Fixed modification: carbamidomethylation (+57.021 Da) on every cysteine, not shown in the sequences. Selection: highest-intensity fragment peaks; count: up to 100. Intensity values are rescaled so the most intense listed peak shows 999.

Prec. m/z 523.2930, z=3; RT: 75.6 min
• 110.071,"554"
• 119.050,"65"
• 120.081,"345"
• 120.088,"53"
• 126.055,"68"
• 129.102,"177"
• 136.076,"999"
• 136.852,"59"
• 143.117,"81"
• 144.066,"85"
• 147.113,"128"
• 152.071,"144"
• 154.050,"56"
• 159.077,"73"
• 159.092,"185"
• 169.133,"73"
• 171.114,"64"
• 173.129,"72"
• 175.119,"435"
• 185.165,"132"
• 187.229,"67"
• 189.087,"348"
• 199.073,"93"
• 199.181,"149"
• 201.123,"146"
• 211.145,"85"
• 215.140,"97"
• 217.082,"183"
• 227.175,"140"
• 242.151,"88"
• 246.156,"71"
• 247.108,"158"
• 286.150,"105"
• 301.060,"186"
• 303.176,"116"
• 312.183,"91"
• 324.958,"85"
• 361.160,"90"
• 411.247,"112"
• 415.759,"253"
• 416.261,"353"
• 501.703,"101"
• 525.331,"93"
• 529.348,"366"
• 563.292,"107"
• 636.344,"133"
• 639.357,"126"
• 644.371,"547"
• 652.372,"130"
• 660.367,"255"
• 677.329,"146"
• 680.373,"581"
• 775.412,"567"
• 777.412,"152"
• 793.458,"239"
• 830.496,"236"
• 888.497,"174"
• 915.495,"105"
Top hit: ERPPTVIMDLIQR
Confidence: secure, 99%
Modified residues: none
Formula: C68H118N20O20S
Bond coverage: 8 of 12
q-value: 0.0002
From protein: Serine/threonine-protein kinase TAO2 (Taok2, Q6ZQ29)
Residues: 284-296
Observed mass: 1566.857 Da
Annotated peaks:
| m/z | ion |
|---|---|
| 175.119 | y1 |
| 286.150 | b2 |
| 303.176 | y2 |
| 416.261 | y3 |
| 529.348 | y4 |
| 563.292 | b5-H2O |
| 639.357 | int PPTVIM |
| 644.371 | y5 |
| 680.373 | b6 |
| 775.412 | y6 |
| 793.458 | b7 |
| 888.497 | y7 |

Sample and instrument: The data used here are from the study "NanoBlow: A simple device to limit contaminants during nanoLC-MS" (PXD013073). Material from Mus musculus was analysed. Experimental condition: material: brain tryptic digest; dose: 100 ng peptide injected. The protein sample was treated with trypsin for digestion. Instrument and fragmentation method: Q Exactive, HCD.